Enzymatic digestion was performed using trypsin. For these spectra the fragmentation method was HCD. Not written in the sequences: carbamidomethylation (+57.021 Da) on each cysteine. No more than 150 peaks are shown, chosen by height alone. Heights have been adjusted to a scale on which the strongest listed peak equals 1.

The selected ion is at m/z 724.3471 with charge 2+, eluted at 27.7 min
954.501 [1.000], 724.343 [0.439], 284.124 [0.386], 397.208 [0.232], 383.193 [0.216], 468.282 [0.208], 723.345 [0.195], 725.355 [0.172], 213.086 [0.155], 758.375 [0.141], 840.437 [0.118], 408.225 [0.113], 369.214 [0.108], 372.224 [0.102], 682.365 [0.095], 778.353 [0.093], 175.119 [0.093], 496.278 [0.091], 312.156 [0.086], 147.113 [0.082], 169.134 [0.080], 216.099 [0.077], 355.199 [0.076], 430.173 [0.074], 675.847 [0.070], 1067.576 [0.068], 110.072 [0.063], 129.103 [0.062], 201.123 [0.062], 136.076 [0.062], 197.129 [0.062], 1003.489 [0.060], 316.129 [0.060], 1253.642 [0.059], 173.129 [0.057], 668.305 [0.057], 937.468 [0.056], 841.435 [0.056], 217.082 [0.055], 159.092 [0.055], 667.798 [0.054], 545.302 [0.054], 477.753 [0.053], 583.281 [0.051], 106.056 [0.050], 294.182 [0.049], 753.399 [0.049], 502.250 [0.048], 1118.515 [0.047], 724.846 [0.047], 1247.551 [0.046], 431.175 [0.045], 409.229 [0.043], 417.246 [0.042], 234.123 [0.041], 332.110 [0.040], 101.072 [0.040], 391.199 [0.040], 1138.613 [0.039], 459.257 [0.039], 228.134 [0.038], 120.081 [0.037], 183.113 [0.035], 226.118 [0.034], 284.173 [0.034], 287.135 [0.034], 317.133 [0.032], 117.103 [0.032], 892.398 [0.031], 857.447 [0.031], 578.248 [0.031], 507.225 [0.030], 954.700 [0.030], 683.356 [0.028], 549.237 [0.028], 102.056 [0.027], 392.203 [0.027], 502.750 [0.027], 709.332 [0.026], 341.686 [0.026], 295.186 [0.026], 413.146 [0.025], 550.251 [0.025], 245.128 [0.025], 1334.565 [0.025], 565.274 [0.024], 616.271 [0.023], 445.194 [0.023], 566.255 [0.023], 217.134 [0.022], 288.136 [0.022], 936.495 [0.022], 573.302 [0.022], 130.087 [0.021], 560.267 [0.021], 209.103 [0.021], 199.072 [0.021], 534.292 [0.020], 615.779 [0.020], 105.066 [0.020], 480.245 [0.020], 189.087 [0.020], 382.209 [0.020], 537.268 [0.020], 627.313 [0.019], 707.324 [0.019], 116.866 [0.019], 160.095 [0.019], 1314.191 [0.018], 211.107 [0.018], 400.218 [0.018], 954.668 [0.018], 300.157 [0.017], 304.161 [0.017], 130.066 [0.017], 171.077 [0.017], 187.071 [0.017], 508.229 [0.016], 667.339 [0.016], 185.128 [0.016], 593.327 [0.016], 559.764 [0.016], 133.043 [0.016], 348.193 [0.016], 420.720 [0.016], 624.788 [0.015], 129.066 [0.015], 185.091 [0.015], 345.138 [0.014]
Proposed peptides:
1. LSEDYSAHQIER [99%]
Mods: none
Calculated mass: 1446.6739 Da
Precursor mass error: +4.0 ppm
Matched intensity: 25%
Observed mass: 1446.680 Da
Termini: one end was not made by the enzyme
Matched peaks: [(175.119, "y1"), (304.161, "y2"), (417.246, "y3"), (545.302, "y4"), (682.365, "y5"), (753.399, "y6"), (840.437, "y7"), (420.720, "y7^2"), (1003.489, "y8"), (502.250, "y8^2"), (1118.515, "y9"), (559.764, "y9^2"), (1247.551, "y10"), (667.798, "y11^2"), (201.123, "b2"), (445.194, "b4"), (287.135, "y2-17"), (400.218, "y3-17"), (615.779, "y10-17^2"), (183.113, "b2-18"), (312.156, "b3-18"), (507.225, "b9-18^2"), (173.129, "a2"), (724.343, "p^2"), (101.072, "imm Q"), (102.056, "imm E"), (110.072, "imm H"), (136.076, "imm Y"), (502.750, "y8^2+i"), (560.267, "y9^2+i"), (668.305, "y11^2+i"), (724.846, "p^2+i"), (841.435, "y7+i")]